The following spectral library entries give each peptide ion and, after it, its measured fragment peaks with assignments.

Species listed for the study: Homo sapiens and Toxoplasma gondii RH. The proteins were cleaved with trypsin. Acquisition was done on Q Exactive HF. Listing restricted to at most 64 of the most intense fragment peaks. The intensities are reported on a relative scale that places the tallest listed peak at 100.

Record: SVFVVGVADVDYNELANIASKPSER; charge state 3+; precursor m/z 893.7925
120.081 / 4 imm(F)
175.119 / 3 y(1)
247.129 / 3
261.141 / 3
334.177 / 6 b(3)
466.204 / 2
488.247 / 13 y(4)
494.200 / 5
565.275 / 3
575.256 / 3
593.265 / 4
616.343 / 3 y(5)
620.220 / 4
630.397 / 4
653.312 / 2
668.317 / 2
703.368 / 7 y(6)
708.413 / 3
716.367 / 12
740.344 / 2
743.335 / 3
745.372 / 3
754.409 / 7
759.436 / 2 b(8)
774.424 / 12 y(7)
786.398 / 3
793.400 / 37
816.409 / 5
824.431 / 3
827.378 / 5
836.923 / 11
842.408 / 3
846.451 / 7
871.377 / 28
876.417 / 5
885.426 / 13
887.490 / 4 y(8)
891.479 / 9
916.462 / 4
933.497 / 16
942.446 / 4
946.438 / 5
959.457 / 12
961.478 / 5
996.477 / 5 y(18)^2
1001.529 / 8 y(9)
1023.465 / 10
1045.488 / 6
1057.439 / 21
1072.570 / 30 y(10)
1074.540 / 14 y(20)^2
1080.572 / 30
1090.541 / 5
1101.536 / 5
1141.536 / 6
1153.583 / 14
1158.486 / 24
1182.535 / 7
1185.667 / 10 y(11)
1195.603 / 100
1294.665 / 49
1314.709 / 9 y(12)
1372.657 / 18
1428.733 / 23 y(13)
Confidence in the match: 0.99

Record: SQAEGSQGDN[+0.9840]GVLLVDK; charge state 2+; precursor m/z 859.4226
129.103 / 6 y(1)-18
147.113 / 6 y(1)
175.120 / 7
216.099 / 11 b(2)
232.112 / 7
262.140 / 7 y(2)
273.136 / 8
284.103 / 10
287.136 / 10 b(3)
301.130 / 43
361.208 / 11 y(3)
373.191 / 6
423.264 / 7
432.171 / 23
453.233 / 6
474.296 / 9 y(4)
557.264 / 8
561.216 / 17
587.377 / 17 y(5)
632.293 / 6
639.343 / 11
681.314 / 8
694.370 / 11
718.347 / 7
726.368 / 6
743.470 / 28 y(7)
767.357 / 13
775.301 / 11
777.364 / 21
782.345 / 6
794.414 / 7
805.394 / 10
815.430 / 7
818.919 / 6
822.424 / 6
826.439 / 22
827.432 / 39
832.454 / 5
841.436 / 49
842.411 / 22
890.400 / 25
895.412 / 13
912.487 / 11
935.519 / 18
942.465 / 20
961.455 / 13
973.533 / 19 y(9)
999.474 / 23
1030.549 / 58 y(10)
1056.486 / 87
1060.524 / 25
1070.531 / 15
1087.541 / 15
1136.550 / 36
1141.589 / 25 y(11)-17
1146.467 / 14
1155.571 / 47
1159.580 / 25
1181.536 / 51
1284.614 / 70
1293.536 / 29
1302.669 / 25 y(13)
1393.635 / 38
1415.642 / 100
Confidence in the match: 0.95

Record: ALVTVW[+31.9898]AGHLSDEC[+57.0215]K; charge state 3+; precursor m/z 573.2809
136.076 / 16
157.134 / 15 a(2)
173.129 / 8
175.119 / 5
185.129 / 11 b(2)
201.124 / 7
227.103 / 6
257.140 / 8
263.139 / 50
278.115 / 9
285.135 / 9
307.143 / 11 y(2)
320.161 / 6
355.198 / 30
358.704 / 9
385.208 / 8
389.184 / 8 internal-VW[+31.9898]A
418.179 / 7 y(3)-18
434.202 / 12
436.256 / 18
454.267 / 76
469.240 / 8
503.294 / 15
550.301 / 13
562.840 / 14
568.311 / 36
575.300 / 16 b(11)-18^2
600.385 / 9
609.254 / 13 y(10)-17^2
617.761 / 13 y(10)^2
631.390 / 7
638.247 / 27 y(5)
643.274 / 11
650.363 / 25
660.303 / 12
660.912 / 10
667.298 / 17 y(11)^2
684.309 / 8
696.344 / 6
714.474 / 6
716.397 / 30
717.821 / 20 y(12)^2
731.371 / 10
738.358 / 11
740.924 / 6
751.328 / 33 y(6)
760.417 / 20
770.373 / 15
779.414 / 15
788.396 / 69
817.446 / 9
842.464 / 10
851.434 / 33
859.462 / 15
861.484 / 79
869.449 / 82
887.462 / 100
893.448 / 17
945.404 / 58 y(8)
964.489 / 51
1008.552 / 65
1016.448 / 51 y(9)
1217.493 / 30 y(10)-17
1234.524 / 31 y(10)
Confidence in the match: 0.90